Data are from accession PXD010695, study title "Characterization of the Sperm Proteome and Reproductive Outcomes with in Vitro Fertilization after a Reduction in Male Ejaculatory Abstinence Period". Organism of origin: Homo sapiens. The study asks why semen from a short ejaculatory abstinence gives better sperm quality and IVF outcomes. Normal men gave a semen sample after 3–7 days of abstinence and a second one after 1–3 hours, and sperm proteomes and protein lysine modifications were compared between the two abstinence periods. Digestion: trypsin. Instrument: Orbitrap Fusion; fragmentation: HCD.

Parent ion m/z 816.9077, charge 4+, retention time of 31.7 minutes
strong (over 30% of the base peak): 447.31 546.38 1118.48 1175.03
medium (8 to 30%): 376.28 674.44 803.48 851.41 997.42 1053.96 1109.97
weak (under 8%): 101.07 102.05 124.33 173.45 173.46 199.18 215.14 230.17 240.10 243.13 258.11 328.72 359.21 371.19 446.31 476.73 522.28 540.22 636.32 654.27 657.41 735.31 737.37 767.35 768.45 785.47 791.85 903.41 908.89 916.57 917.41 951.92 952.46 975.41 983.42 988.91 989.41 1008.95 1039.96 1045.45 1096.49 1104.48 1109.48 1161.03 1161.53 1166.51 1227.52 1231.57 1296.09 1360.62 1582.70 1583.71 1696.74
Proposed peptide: (tmt)-EYNTNTC(cam)DQNLNHC(cam)LELIEQVAK(tmt)
Probability correct: 99%
Modifications: a TMT 6/10/11-plex tag on the N-terminus, carbamidomethylation on C7, carbamidomethylation on C14 and a TMT 6/10/11-plex tag on K23
Chemical formula: C132[13C]8H224N36[15N]2O47S2
Theoretical neutral mass: 3263.5957 Da
Backbone bonds with an ion: 19 of 22
Residues the ladder does not order: C7-D8, Q9-L11
Explained peaks:
immonium Q: 101.07
immonium E: 102.05
internal LE-28: 215.14
cleaved tag: 230.17
internal EQ-18: 240.10
internal LE: 243.13
internal EQ: 258.11
b1: 359.21
internal IEQ: 371.19
y1: 376.28
y2: 447.31
b2: 522.28
internal HC(cam)LE: 540.22
y3: 546.38
b3: 636.32
y4-17: 657.41
y4: 674.44
b4: 737.37
y5-18: 785.47
y5: 803.48
b5: 851.41
b13-17^2: 908.89
y6: 916.57
b13^2: 917.41
b6: 952.46
b14-17^2: 988.91
b14-17^2 13C: 989.41
b14^2: 997.42
b15-17^2: 1045.45
b15^2: 1053.96
b16-18^2: 1109.48
b16-17^2: 1109.97
b16^2: 1118.48
b17-17^2: 1166.51
b17^2: 1175.03
b8: 1227.52
b18^2: 1231.57
b19^2: 1296.09
b11: 1582.70
b11 13C: 1583.71
b12: 1696.74